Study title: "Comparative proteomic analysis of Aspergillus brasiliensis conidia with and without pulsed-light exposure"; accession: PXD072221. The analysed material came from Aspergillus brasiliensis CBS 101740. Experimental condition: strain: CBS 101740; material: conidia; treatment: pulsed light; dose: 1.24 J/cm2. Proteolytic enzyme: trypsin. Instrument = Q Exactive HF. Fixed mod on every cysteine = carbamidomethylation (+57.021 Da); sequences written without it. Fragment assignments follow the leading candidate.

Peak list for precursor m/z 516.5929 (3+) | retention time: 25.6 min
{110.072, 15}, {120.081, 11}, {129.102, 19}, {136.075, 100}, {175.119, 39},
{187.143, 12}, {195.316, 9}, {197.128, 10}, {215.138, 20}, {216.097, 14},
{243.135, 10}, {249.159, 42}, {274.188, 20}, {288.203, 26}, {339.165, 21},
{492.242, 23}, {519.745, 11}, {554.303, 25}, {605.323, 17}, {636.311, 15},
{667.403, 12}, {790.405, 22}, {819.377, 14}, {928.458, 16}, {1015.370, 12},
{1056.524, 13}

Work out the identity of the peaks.
136.075 → imm(Y)
249.159 → a2
175.119 → y1
288.203 → y2
554.303 → y4
492.242 → b4
215.138 → internal TL
928.458 → y7
110.072 → imm(H)
636.311 → y10++
216.097 → internal SQ
1056.524 → y8
187.143 → internal TL-CO
197.128 → internal TL-H2O
243.135 → internal EI

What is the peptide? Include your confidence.
YLSQQCTLHEIR (almost certain)

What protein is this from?
proteasome endopeptidase complex (ASPBRDRAFT_50442, A0A1L9V1B4), residues 140 to 151.

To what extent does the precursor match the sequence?
We calculate m/z 516.5927, so the error is +0.4 ppm.